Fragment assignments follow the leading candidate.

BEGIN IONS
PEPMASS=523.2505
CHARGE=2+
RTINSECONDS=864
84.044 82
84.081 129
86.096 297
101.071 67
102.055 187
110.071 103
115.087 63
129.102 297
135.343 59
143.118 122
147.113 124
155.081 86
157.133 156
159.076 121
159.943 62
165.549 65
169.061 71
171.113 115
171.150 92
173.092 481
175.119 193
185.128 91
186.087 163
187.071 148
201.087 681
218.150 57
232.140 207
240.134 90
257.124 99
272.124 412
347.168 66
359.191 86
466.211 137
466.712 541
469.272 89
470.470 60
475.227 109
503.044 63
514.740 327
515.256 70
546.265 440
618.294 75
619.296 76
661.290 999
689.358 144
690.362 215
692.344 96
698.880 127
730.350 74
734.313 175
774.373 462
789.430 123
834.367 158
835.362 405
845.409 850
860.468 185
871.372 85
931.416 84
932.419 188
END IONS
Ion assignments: y1 +R = 175.119, y2 +G = 232.140, y3 +D = 347.168, y4 +Q = 475.227, y5 +A = 546.265, y6 +D = 661.290, y7 +L = 774.373, y8 +A = 845.409, b2 +AE = 201.087, b3 +A = 272.124, b9 = 871.372, a2 = 173.092, precursor-NH3(2+) = 514.740, AL-CO internal = 157.133, DA-CO internal = 159.076, AL internal = 185.128, DA internal = 187.071, Imm-E-H2O = 84.044, Imm-L/I = 86.096, Imm-Q = 101.071, Imm-E = 102.055
Leading candidate: AEALDAQDGR (0.99)
Mods: none
Chemical formula: C41H68N14O18
Calculated mass: 1044.4836 Da
Error: +2.7 ppm
Bond coverage: 8 of 9
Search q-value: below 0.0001
From protein: Importin subunit alpha (TGME49_252290, A0A125YID0)
Residues: 44-53
Species: Toxoplasma gondii
Precursor neutral mass: 1044.486 Da
Order taken from the database: A1-E2

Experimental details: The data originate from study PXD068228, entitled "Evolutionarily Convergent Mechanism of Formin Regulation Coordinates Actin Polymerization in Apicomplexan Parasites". In terms of species, the sample is from Toxoplasma gondii ME49. Recorded for this sample: strain: ME49; extract: in-gel tryptic digest. Proteins were cut into peptides with trypsin. The peptides were measured on Orbitrap Eclipse.